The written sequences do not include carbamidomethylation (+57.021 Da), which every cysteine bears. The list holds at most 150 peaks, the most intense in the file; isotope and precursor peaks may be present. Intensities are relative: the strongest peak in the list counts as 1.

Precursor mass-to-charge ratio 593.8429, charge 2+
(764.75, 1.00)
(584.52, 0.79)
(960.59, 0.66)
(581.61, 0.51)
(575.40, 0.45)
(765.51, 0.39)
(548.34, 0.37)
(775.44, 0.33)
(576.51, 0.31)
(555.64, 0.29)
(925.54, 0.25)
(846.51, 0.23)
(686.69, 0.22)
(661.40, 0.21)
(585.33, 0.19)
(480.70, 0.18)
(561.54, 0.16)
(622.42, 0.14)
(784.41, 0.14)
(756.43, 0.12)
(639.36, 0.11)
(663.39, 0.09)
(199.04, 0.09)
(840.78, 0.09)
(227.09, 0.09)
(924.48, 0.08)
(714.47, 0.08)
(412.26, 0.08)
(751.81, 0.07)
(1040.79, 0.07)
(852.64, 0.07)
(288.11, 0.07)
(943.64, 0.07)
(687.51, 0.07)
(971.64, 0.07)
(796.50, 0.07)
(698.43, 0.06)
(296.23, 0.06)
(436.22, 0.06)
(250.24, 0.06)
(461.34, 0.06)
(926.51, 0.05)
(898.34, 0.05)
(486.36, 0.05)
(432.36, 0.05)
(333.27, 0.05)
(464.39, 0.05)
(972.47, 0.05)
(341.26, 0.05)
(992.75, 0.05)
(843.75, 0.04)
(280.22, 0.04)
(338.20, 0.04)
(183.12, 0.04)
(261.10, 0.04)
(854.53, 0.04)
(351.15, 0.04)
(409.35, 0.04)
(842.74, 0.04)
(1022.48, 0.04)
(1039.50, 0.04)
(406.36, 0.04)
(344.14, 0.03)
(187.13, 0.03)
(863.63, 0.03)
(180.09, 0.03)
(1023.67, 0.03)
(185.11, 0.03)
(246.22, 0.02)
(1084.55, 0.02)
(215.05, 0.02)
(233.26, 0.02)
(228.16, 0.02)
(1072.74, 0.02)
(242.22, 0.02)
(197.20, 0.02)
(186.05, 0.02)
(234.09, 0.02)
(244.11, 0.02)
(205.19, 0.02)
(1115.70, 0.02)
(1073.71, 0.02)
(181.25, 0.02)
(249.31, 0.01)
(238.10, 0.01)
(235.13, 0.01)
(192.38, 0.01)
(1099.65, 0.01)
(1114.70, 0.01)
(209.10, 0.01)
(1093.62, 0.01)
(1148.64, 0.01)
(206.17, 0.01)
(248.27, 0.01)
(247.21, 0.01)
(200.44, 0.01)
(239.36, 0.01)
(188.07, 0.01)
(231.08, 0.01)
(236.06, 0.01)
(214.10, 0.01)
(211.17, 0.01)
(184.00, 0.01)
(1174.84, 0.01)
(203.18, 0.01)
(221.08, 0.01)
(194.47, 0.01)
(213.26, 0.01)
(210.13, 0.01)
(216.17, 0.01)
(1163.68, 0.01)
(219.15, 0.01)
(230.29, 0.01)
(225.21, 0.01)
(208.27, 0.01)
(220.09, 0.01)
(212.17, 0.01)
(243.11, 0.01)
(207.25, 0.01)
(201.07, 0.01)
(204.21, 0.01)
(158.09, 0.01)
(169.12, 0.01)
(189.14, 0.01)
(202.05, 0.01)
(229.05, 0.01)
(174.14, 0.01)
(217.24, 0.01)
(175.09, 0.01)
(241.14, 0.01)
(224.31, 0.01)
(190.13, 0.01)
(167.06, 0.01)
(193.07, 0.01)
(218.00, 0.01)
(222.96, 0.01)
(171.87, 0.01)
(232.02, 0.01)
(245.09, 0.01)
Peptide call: LLNANISQSVK
Estimated confidence: very high, 99%
Molecular formula: C51H91N15O17 | Calculated monoisotopic mass: 1185.6717 Da | Precursor mass error: -0.4 ppm | Share of listed intensity explained: 35% | Cleavages seen: 8 of 10 | Source protein: Regulatory protein YycH-like domain-containing protein (NWMN_0020, A0A0H3K5H4) | Protein positions: 94-104
Peak labels: 584.52 (prec-H2O++), 960.59 (y(9)), 548.34 (y(5)), 775.44 (y(7)), 846.51 (y(8)), 661.40 (y(6)), 480.70 (y(9)++), 622.42 (b(6)-NH3), 639.36 (b(6)), 227.09 (b(2)), 924.48 (b(9)-NH3), 412.26 (b(4)), 698.43 (a(7)), 461.34 (y(4)), 333.27 (y(3)), 341.26 (b(3)), 854.53 (b(8)), 1022.48 (b(10)-H2O), 246.22 (y(2))

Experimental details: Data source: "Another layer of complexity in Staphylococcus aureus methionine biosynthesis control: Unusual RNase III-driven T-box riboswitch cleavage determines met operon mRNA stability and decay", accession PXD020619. Origin (species): Staphylococcus aureus subsp. aureus str. Newman. Conditions of this sample: strain: Newman; material: cells; medium: chemically defined medium without methionine; treatment: methionine addition after methionine deprivation; dose: 10 mM methionine. The proteins had been digested by trypsin. Low-resolution MS/MS; allow 0.5 m/z on fragment masses.